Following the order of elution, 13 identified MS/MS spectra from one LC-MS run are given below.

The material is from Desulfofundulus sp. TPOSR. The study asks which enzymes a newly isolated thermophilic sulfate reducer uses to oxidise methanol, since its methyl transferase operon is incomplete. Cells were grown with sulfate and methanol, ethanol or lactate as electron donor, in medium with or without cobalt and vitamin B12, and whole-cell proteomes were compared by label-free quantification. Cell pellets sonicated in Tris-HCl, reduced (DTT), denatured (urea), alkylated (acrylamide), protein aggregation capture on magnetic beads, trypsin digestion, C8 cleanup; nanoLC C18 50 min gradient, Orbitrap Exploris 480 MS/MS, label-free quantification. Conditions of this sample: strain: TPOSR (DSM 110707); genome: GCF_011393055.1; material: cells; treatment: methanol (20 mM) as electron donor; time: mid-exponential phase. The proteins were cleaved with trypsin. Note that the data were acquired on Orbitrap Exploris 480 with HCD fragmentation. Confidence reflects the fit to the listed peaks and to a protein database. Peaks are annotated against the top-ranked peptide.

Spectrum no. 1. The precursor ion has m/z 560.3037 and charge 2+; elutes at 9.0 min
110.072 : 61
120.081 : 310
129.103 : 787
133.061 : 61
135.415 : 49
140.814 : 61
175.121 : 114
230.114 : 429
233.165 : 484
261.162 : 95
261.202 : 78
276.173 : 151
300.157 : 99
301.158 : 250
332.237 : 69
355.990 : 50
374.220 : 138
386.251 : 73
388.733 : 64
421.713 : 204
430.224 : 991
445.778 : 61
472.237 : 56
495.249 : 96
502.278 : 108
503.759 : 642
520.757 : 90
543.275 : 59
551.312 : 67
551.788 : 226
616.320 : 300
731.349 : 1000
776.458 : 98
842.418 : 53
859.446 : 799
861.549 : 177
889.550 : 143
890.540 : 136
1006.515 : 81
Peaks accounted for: 175.12 y1, 374.22 y4, 502.28 y5, 616.32 y6, 731.35 y7, 859.45 y8, 430.22 y8++, 1006.52 y9, 503.76 y9++, 261.16 b2, 842.42 y8-NH3, 421.71 y8-NH3++, 495.25 y9-NH3++, 301.16 b5-NH3++, 233.17 a2, 551.79 prec-NH3++, 276.17 int FK, 120.08 immonium F
Candidate: LFKDNQGAAR
Conf.: 99%
Competing matches: none
Theoretical neutral mass: 1118.5833 Da | Cleavages seen: 7 of 9

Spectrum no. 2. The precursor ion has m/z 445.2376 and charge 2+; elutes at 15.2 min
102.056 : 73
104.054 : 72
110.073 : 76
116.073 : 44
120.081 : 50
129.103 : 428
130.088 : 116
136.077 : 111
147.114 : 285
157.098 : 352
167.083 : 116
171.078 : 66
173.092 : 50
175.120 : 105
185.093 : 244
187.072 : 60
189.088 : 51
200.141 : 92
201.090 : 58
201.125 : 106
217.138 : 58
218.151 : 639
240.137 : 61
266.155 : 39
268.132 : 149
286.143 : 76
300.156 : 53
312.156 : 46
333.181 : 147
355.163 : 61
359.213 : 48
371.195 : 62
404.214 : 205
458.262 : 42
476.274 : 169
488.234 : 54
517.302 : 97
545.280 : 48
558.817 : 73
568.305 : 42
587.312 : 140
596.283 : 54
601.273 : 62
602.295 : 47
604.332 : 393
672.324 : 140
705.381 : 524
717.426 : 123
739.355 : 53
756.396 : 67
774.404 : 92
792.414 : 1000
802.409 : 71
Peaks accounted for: 147.11 y1, 218.15 y2, 333.18 y3, 404.21 y4, 517.30 y5, 604.33 y6, 705.38 y7, 792.41 y8, 185.09 b2, 286.14 b3, 672.32 b7, 129.10 y1-H2O, 130.09 y1-NH3, 200.14 y2-H2O, 201.13 y2-NH3, 587.31 y6-NH3, 774.40 y8-H2O, 167.08 b2-H2O, 268.13 b3-H2O, 355.16 b4-H2O, 157.10 a2, 171.08 int ST-H2O, 187.07 int AD, 189.09 int ST, 300.16 int LAD, 371.20 int LADA
Candidate: PSTSLADAK
Conf.: 99%
Competing matches: none
Theoretical neutral mass: 888.4553 Da | Cleavages seen: 8 of 8

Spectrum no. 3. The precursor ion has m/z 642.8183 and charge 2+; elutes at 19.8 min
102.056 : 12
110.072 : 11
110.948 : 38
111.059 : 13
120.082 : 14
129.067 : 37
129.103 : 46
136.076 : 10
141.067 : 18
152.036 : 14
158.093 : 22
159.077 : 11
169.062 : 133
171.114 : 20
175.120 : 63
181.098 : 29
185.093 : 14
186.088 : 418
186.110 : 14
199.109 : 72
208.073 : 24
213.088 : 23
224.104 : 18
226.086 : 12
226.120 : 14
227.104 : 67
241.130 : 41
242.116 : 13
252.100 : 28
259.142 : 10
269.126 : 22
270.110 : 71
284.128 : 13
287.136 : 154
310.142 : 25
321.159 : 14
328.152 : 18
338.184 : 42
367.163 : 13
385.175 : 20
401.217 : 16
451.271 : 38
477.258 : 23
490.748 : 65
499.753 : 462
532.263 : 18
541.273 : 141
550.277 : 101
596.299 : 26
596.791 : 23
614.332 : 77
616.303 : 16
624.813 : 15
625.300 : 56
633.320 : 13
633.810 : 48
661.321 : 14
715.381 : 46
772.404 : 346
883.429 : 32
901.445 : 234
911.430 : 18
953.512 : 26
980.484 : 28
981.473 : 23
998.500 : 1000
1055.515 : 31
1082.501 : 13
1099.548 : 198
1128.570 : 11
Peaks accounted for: 175.12 y1, 338.18 y2, 451.27 y3, 614.33 y4, 715.38 y5, 772.40 y6, 901.45 y7, 998.50 y8, 499.75 y8++, 1099.55 y9, 550.28 y9++, 186.09 b2, 287.14 b3, 321.16 y2-NH3, 883.43 y7-H2O, 980.48 y8-H2O, 981.47 y8-NH3, 490.75 y8-H2O++, 541.27 y9-H2O++, 169.06 b2-NH3, 269.13 b3-H2O, 270.11 b3-NH3, 367.16 b4-NH3, 158.09 a2, 259.14 a3, 633.81 prec-H2O++, 141.07 int GT-H2O, 159.08 int GT, 171.11 int TP-CO, 181.10 int TP-H2O, 199.11 int TP, 227.10 int PE, 284.13 int PEG, 310.14 int TPE-H2O, 328.15 int TPE, 385.18 int TPEG, 661.32 int PEGTYL, 102.06 immonium E, 136.08 immonium Y
Candidate: GQTPEGTYLYR
Conf.: 99%
Competing matches: none
Theoretical neutral mass: 1283.6146 Da | Cleavages seen: 9 of 10

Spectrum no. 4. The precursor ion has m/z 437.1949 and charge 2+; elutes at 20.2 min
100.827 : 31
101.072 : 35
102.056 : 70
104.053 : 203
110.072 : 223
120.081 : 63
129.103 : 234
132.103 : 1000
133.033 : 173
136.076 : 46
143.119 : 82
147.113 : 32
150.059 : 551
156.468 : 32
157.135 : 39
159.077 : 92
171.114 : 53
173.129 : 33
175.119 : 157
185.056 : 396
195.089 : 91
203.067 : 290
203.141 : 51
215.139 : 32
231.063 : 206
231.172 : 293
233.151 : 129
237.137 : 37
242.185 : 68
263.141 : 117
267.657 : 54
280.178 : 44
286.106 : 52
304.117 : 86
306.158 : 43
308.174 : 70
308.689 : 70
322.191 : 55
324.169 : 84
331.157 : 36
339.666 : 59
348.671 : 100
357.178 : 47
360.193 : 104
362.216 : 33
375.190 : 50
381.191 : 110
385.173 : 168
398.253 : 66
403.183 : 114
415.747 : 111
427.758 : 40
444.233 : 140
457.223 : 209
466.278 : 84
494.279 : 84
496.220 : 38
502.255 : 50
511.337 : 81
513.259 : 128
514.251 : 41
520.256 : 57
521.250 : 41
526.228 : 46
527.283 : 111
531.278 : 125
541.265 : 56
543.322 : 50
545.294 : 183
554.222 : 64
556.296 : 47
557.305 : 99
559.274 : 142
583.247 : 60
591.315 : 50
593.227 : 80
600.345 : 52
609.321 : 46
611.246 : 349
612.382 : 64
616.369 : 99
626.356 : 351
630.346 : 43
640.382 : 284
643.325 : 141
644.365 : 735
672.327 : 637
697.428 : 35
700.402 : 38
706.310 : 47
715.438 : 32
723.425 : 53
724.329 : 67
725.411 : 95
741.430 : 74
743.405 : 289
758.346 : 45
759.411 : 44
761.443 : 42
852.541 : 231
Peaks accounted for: 150.06 y1, 263.14 y2, 457.22 y4, 556.30 y5, 643.33 y6, 758.35 y7, 231.06 b2, 554.22 b5, 611.25 b6, 724.33 b7, 593.23 b6-H2O, 706.31 b7-H2O, 203.07 a2, 526.23 a5, 583.25 a6, 306.16 int SVH-H2O, 308.17 int HGI, 324.17 int SVH, 381.19 int SVHG, 104.05 immonium M, 110.07 immonium H
Candidate: DDSVHGIM
Conf.: 99%
Competing matches: none
Theoretical neutral mass: 872.3698 Da | Cleavages seen: 7 of 7

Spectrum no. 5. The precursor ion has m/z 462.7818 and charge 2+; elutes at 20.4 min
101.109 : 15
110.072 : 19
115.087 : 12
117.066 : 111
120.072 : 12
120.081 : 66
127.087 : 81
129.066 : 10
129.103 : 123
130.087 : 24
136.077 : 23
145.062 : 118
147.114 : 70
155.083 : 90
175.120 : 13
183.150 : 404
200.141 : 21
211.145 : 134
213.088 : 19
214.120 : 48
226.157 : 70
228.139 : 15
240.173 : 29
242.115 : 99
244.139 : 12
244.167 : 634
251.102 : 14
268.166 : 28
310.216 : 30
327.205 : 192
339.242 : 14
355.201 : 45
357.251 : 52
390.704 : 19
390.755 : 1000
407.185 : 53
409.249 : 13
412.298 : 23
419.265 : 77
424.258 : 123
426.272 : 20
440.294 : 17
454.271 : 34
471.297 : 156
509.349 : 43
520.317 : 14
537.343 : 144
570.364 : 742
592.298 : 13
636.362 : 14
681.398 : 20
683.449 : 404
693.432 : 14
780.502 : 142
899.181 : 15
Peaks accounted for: 147.11 y1, 244.17 y2, 357.25 y3, 471.30 y4, 570.36 y5, 683.45 y6, 780.50 y7, 390.76 y7++, 419.27 y8++, 145.06 b2, 242.12 b3, 355.20 b4, 454.27 b5, 681.40 b7, 129.10 y1-H2O, 130.09 y1-NH3, 226.16 y2-H2O, 339.24 y3-H2O, 117.07 a2, 214.12 a3, 327.21 a4, 426.27 a5, 127.09 int GP-CO, 155.08 int GP, 183.15 int PI-CO, 211.15 int PI, 268.17 int GPI, 310.22 int PIV, 424.26 int PIVN, 537.34 int PIVNI, 101.11 immonium K
Candidate: SGPIVNIPK
Conf.: 99%
Competing matches: none
Theoretical neutral mass: 923.5440 Da | Cleavages seen: 8 of 8

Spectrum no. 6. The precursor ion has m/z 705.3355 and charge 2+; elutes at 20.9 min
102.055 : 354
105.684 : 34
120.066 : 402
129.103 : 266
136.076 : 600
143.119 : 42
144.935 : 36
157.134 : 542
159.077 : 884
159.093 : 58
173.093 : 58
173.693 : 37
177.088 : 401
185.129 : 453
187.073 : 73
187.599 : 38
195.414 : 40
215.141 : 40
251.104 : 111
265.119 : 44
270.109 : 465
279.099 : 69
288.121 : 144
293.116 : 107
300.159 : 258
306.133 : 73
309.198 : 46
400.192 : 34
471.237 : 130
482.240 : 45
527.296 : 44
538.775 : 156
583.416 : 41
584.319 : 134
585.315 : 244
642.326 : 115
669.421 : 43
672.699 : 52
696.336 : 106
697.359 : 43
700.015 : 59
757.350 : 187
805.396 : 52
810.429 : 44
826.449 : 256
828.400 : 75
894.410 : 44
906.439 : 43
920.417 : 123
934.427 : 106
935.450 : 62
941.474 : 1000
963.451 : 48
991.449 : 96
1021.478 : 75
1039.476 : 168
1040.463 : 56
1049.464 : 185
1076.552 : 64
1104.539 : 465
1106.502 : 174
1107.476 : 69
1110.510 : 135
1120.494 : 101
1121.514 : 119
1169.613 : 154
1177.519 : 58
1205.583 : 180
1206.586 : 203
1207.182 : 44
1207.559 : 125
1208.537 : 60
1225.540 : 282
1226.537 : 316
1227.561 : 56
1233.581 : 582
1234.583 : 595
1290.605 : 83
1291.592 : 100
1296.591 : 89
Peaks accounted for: 120.07 y1, 177.09 y2, 306.13 y3, 1039.48 y9, 1110.51 y10, 1225.54 y11, 185.13 b2, 300.16 b3, 584.32 b6, 826.45 b8, 941.47 b9, 471.24 b9++, 1104.54 b10, 1233.58 b11, 1290.61 b12, 102.06 y1-H2O, 159.08 y2-H2O, 288.12 y3-H2O, 157.13 a2, 1205.58 a11, 696.34 prec-H2O++, 187.07 int AD, 251.10 int DY-CO, 265.12 int YE-CO, 279.10 int DY, 293.12 int YE, 136.08 immonium Y, 1206.59 a11 M+1, 1226.54 y11 M+1, 1234.58 b11 M+1
Candidate: LADAGRIEDYEGT
Conf.: 99%
Competing matches: none
Theoretical neutral mass: 1408.6470 Da | Cleavages seen: 9 of 12

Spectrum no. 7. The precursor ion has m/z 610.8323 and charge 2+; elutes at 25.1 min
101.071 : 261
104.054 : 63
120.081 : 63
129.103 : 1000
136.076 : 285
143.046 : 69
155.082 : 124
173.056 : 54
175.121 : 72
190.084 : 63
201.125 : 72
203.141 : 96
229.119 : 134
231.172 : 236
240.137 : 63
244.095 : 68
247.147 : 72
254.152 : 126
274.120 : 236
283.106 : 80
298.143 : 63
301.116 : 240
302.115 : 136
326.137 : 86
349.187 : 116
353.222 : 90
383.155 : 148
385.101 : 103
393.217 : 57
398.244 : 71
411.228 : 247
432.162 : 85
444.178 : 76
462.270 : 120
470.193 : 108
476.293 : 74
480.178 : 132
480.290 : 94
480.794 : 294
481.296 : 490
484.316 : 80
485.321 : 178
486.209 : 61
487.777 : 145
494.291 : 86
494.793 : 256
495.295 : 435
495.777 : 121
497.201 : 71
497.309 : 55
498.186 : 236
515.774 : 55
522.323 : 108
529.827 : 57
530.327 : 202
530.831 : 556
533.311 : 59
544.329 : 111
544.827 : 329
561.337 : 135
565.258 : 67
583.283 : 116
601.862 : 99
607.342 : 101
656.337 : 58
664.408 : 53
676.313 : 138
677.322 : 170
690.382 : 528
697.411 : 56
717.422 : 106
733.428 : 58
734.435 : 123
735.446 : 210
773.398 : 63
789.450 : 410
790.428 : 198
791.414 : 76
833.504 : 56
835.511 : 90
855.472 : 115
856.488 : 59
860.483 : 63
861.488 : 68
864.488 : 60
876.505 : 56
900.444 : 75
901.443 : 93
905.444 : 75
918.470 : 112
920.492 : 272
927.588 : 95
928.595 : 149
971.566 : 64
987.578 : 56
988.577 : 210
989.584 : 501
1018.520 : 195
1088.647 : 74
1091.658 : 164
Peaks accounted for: 203.14 y2, 664.41 y6, 735.45 y7, 864.49 y8, 229.12 b2, 656.34 b6, 855.47 b8, 1018.52 b9, 487.78 y9-H2O++, 201.13 a2, 101.07 immonium Q, 136.08 immonium Y
Candidate: IDQEAVKAYIA
Conf.: 85%
Competing matches: none
Theoretical neutral mass: 1219.6449 Da | Cleavages seen: 7 of 10

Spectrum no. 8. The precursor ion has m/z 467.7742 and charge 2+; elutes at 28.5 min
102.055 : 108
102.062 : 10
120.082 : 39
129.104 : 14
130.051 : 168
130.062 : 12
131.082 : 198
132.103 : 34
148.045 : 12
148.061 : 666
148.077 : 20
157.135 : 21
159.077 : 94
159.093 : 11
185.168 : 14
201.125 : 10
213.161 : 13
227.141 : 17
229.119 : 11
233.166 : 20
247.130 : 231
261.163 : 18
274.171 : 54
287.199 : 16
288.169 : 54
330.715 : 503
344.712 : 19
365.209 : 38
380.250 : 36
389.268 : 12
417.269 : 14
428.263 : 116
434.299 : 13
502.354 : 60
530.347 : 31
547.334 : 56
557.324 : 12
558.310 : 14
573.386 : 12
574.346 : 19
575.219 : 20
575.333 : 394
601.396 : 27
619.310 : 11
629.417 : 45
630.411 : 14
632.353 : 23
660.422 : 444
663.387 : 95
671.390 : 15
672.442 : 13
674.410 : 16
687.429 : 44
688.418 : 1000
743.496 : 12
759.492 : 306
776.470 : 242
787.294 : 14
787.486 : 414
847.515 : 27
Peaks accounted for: 148.06 y1, 247.13 y2, 663.39 y5, 776.47 y6, 847.52 y7, 159.08 b2, 428.26 b4, 575.33 b5, 288.17 b5++, 688.42 b6, 344.71 b6++, 787.49 b7, 130.05 y1-H2O, 229.12 y2-H2O, 557.32 b5-H2O, 558.31 b5-NH3, 671.39 b6-NH3, 131.08 a2, 660.42 a6, 759.49 a7, 185.17 int IV-CO, 213.16 int IV, 233.17 int FI-CO, 261.16 int FI, 530.35 int IRFI, 102.06 immonium E, 120.08 immonium F
Candidate: SAIRFIVE
Conf.: 99%
Competing matches: none
Theoretical neutral mass: 933.5284 Da | Cleavages seen: 7 of 7

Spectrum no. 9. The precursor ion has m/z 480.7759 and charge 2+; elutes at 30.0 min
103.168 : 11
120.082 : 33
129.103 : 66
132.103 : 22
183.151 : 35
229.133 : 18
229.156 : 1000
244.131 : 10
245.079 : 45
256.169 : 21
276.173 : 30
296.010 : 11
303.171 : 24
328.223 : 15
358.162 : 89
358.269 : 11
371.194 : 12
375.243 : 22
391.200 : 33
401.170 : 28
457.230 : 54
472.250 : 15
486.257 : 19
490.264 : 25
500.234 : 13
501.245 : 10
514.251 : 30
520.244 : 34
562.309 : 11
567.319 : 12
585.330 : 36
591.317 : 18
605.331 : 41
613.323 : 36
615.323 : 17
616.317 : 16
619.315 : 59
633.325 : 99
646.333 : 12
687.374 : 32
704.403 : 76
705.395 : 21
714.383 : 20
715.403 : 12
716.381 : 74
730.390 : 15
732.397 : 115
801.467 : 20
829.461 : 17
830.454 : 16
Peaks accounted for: 132.10 y1, 229.16 y2, 328.22 y3, 276.17 b2, 391.20 b3, 520.24 b4, 633.33 b5, 732.40 b6, 829.46 b7, 615.32 b5-H2O, 714.38 b6-H2O, 605.33 a5, 704.40 a6, 244.13 int KD, 245.08 int DE, 358.16 int DEI, 457.23 int DEIV, 486.26 int KDEI, 120.08 immonium F
Candidate: FKDEIVPL
Conf.: 99%
Competing matches: none
Theoretical neutral mass: 959.5328 Da | Cleavages seen: 6 of 7

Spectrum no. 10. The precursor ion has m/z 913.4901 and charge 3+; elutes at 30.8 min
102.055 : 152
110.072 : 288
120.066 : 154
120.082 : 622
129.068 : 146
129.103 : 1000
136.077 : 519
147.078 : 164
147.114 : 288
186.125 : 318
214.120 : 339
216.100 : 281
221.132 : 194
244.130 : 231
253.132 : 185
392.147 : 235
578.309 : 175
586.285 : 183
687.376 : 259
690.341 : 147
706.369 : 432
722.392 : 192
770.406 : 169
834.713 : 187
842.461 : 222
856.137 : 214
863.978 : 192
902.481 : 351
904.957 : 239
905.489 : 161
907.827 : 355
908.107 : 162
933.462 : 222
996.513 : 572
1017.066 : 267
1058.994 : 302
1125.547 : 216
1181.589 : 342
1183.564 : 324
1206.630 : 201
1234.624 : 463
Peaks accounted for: 147.11 y1, 586.29 y4, 770.41 y6, 996.51 y8, 1181.59 y10, 214.12 b2, 578.31 b5, 706.37 b6, 902.48 b8, 722.39 b13++, 129.10 y1-H2O, 186.13 a2, 244.13 int KD, 102.06 immonium E, 110.07 immonium H, 120.08 immonium F, 136.08 immonium Y
Candidate: NVIHNQPVLNKDALANPEALEYFK picked at isotope +1
Conf.: 90%
Competing matches: none
Theoretical neutral mass: 2736.4235 Da | Cleavages seen: 10 of 23

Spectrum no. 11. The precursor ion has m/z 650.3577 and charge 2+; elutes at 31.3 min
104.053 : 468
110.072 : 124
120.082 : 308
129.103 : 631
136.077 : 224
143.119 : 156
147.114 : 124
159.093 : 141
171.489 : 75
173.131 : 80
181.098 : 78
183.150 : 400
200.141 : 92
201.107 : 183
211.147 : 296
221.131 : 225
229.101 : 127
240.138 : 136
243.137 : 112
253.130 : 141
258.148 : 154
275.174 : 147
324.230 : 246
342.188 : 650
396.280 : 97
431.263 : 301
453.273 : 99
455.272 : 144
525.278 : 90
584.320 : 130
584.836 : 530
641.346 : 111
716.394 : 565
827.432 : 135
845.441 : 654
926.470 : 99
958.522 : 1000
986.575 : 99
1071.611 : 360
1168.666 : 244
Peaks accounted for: 147.11 y1, 275.17 y2, 431.26 y4, 716.39 y7, 845.44 y8, 958.52 y9, 1071.61 y10, 1168.67 y11, 584.84 y11++, 229.10 b2, 342.19 b3, 455.27 b4, 584.32 b5, 926.47 b9, 129.10 y1-H2O, 258.15 y2-NH3, 827.43 y8-H2O, 201.11 a2, 641.35 prec-H2O++, 183.15 int PI-CO, 211.15 int PI, 243.14 int LE, 324.23 int PIL, 453.27 int PILE, 104.05 immonium M
Candidate: MPILEGLDGVQK
Conf.: 99%
Competing matches: none
Theoretical neutral mass: 1298.6904 Da | Cleavages seen: 9 of 11

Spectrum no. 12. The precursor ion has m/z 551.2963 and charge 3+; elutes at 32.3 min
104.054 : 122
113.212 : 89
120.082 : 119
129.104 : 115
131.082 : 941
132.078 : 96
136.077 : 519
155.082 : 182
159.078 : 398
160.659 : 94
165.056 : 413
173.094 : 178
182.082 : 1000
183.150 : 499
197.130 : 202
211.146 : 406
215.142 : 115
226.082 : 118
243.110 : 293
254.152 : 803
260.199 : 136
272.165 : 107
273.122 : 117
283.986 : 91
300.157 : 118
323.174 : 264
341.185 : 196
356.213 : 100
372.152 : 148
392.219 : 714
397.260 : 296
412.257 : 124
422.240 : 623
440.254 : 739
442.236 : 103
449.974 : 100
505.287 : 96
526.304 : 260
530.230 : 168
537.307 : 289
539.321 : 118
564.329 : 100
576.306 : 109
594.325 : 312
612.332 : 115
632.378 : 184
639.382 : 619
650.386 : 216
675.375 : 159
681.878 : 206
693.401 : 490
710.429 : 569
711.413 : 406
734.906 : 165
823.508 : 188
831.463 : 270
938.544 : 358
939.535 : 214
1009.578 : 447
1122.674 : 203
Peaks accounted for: 260.20 y2, 397.26 y3, 526.30 y4, 639.38 y5, 710.43 y6, 823.51 y7, 412.26 y7++, 938.54 y8, 1009.58 y9, 505.29 y9++, 1122.67 y10, 159.08 b2, 273.12 b3, 530.23 b5, 129.10 y1-H2O, 693.40 y6-NH3, 681.88 y12-NH3++, 131.08 a2, 300.16 int LAD, 372.15 int NQE, 442.24 int QELA
Candidate: SANQELADLALEHLK
Conf.: 99%
Competing matches: none
Theoretical neutral mass: 1650.8577 Da | Cleavages seen: 11 of 14

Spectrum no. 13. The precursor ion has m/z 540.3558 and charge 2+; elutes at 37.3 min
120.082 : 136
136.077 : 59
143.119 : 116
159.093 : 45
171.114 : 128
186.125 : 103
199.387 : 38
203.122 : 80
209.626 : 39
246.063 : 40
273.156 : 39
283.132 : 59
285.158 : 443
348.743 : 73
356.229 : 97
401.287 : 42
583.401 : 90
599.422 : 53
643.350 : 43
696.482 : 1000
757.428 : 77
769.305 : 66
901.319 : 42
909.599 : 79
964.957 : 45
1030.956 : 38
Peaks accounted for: 401.29 y3, 599.42 y5, 696.48 y6, 348.74 y6++, 909.60 y8, 171.11 b2, 285.16 b3, 143.12 a2
Candidate: GINVPVVIRL
Conf.: 99%
Competing matches: none
Theoretical neutral mass: 1078.6863 Da | Cleavages seen: 5 of 9